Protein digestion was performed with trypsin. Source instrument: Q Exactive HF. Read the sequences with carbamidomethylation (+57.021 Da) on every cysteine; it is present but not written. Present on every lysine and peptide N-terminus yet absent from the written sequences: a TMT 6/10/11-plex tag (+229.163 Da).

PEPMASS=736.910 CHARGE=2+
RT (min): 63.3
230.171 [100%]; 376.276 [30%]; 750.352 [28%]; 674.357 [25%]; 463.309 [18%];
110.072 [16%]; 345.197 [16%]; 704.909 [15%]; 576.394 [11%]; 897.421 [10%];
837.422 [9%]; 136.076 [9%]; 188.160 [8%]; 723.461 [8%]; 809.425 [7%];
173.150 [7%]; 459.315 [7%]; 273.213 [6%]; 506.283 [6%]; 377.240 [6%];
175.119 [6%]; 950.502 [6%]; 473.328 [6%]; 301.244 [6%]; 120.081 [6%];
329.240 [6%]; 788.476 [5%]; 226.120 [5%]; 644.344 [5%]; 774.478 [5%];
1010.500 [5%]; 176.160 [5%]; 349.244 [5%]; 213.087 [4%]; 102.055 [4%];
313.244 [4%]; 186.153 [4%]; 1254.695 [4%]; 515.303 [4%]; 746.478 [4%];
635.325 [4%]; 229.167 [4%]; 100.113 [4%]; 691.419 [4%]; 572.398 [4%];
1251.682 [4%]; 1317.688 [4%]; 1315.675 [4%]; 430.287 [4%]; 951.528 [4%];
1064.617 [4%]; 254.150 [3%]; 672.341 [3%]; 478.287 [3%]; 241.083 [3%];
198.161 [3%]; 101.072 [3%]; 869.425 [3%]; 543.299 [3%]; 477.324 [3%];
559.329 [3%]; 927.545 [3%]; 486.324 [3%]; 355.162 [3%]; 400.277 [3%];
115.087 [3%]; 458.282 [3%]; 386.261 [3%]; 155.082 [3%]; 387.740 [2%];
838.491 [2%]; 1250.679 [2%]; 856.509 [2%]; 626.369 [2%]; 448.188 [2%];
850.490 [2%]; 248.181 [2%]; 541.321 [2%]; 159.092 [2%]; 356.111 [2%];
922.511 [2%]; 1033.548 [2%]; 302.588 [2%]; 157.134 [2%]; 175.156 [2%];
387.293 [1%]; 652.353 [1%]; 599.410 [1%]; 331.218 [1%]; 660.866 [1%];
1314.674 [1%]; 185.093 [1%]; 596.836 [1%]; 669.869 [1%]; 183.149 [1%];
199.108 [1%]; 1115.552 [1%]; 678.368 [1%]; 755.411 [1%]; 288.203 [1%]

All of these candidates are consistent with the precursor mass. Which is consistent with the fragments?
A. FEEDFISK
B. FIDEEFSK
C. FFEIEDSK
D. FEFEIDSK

Option: A; peptide: FEEDFISK. b and y ions matched to peaks: 11 for A, 4 for B, 4 for C and 6 for D.

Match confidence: 99%
Marked peaks: 102.055: Imm-E | 120.081: Imm-F | 230.171: tag ion | 349.244: a1 | 376.276: y1 | 377.240: b1 | 463.309: y2 | 478.287: a2 | 506.283: b2 | 576.394: y3 | 635.325: b3 | 723.461: y4 | 750.352: b4 | 838.491: y5 | 869.425: a5 | 897.421: b5 | 950.502: y6-NH3 | 1010.500: b6